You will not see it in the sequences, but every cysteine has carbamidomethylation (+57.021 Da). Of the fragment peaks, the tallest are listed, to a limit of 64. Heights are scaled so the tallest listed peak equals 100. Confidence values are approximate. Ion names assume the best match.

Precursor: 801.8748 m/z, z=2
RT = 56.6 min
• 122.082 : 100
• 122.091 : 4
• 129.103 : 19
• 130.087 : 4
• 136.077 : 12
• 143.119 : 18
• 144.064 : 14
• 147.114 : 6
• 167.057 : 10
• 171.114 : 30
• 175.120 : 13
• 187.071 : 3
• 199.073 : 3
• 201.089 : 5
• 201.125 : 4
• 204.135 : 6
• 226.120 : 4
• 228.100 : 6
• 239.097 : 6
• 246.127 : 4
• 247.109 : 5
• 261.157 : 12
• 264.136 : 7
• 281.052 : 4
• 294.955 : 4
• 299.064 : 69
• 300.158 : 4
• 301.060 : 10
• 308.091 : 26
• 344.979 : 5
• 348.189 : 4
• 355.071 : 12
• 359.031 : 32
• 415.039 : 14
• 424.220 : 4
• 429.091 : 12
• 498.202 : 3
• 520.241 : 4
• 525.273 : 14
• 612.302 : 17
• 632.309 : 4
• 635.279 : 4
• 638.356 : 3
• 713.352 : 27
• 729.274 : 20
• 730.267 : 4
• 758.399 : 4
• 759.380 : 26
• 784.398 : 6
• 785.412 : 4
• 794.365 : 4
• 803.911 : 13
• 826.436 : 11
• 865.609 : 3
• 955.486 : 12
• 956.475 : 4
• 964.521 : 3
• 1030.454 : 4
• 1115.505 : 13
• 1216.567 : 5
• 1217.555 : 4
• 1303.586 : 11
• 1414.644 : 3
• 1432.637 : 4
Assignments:
147.114 → y1
261.157 → y2
424.220 → y3
525.273 → y4
612.302 → y5
713.352 → y6
826.436 → y7
955.486 → y8
1115.505 → y9
1216.567 → y10
1303.586 → y11
1432.637 → y12
171.114 → b2
300.158 → b3
129.103 → y1-H2O
130.087 → y1-NH3
143.119 → a2
136.077 → Y immonium
Proposed sequence: VAESTCELTSTYNK
How sure: 0.99
Mods: only the fixed ones
Precursor mass error: +6.7 ppm
Bonds covered: 12 of 13
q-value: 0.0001
Observed mass: 1601.735 Da
Order not shown by the fragments: V1-A2

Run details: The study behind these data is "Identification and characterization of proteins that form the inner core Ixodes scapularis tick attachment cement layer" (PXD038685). Species listed for the study: Ixodes scapularis and Oryctolagus cuniculus. The sample: extract: urea protein extract, trypsin digest. Digest: trypsin. Instrument of acquisition: Q Exactive HF.